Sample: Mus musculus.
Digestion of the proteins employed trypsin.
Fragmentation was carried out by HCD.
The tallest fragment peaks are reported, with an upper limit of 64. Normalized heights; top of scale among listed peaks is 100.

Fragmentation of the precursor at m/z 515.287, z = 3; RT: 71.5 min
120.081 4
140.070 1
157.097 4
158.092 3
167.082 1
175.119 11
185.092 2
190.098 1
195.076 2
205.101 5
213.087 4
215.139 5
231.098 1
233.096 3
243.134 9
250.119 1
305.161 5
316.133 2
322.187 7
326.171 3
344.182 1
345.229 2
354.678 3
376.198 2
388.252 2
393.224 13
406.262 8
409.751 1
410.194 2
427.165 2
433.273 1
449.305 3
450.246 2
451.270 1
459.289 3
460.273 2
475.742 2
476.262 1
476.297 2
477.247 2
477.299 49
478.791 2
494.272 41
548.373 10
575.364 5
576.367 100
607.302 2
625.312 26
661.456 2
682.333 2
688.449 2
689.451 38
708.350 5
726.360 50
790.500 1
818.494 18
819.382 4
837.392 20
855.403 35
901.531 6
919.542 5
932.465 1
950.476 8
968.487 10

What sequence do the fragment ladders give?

The neutral mass is 1542.839 Da for the 3+ precursor at m/z 515.287.

y series (read from the C-terminus; start 19.018, water plus a proton):
y1 175.119: +156.101 = R
y2 322.187: +147.068 = F
y3 393.224: +71.037 = A
y4 494.272: +101.048 = T
y5 625.312: +131.040 = M
y6 726.360: +101.048 = T
y7 855.403: +129.043 = E
y8 968.487: +113.084 = L/I
Mass difference, last y ion to MH+: 575.36 = a gap that this step does not resolve

From a start of one proton (1.007), the b ions read from the N-terminal end:
b1 406.262: +405.255 = T with the terminal +304.21
b2 477.299: +71.037 = A
b3 576.367: +99.068 = V
b4 689.451: +113.084 = L/I
b5 818.494: +129.043 = E
b6 919.542: +101.048 = T

The match is [TMTpro]-TAVLETMTAFR (calculated mass 1542.840 Da). Caveat: nothing in these steps tells L from I.

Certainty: very strong, 99%
Peak annotations: 175.119 = y1, 322.187 = y2, 393.224 = y3, 494.272 = y4, 625.312 = y5, 726.360 = y6, 855.403 = y7, 968.487 = y8, 406.262 = b1, 477.299 = b2, 576.367 = b3, 689.451 = b4, 818.494 = b5, 919.542 = b6, 158.092 = y1-NH3, 305.161 = y2-NH3, 376.198 = y3-NH3, 476.262 = y4-H2O, 477.247 = y4-NH3, 607.302 = y5-H2O, 708.350 = y6-H2O, 354.678 = y6-H2O++, 837.392 = y7-H2O, 950.476 = y8-H2O, 475.742 = y8-H2O++, 459.289 = b2-H2O, 901.531 = b6-H2O, 449.305 = a2, 548.373 = a3, 661.456 = a4, 790.500 = a5, 205.101 = internal TM-CO, 213.087 = internal ET-H2O, 215.139 = internal LE-CO, 231.098 = internal ET, 233.096 = internal TM, 243.134 = internal LE, 326.171 = internal LET-H2O, 344.182 = internal LET, 120.081 = F immonium